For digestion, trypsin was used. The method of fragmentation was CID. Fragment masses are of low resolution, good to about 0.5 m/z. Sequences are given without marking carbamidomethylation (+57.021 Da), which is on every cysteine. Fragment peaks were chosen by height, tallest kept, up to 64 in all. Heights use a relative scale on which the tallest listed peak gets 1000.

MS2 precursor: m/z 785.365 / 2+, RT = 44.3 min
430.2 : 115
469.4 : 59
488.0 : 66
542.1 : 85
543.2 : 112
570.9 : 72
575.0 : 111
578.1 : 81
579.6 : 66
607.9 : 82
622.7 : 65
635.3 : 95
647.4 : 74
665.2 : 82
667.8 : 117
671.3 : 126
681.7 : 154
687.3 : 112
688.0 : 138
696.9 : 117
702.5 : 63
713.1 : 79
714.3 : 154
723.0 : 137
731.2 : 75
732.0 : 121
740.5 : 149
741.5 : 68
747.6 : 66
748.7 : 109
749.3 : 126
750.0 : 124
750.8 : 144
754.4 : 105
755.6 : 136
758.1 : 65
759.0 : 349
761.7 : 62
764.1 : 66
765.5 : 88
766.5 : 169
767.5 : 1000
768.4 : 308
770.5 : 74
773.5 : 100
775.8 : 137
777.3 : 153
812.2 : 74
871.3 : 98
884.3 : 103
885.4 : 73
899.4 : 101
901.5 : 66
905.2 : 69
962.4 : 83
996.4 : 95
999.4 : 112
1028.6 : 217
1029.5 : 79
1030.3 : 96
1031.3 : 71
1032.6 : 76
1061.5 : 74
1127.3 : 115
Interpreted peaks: y_6 at 665.2, y_8 at 899.4, y_9 at 1028.6, b_6 at 542.1, b_7 at 671.3, y_6-H2O at 647.4, y_9 isotope at 1029.5
Best candidate: GAEGQVESFSCSLAK
Confidence: 55%
Competing matches: anything else - 45%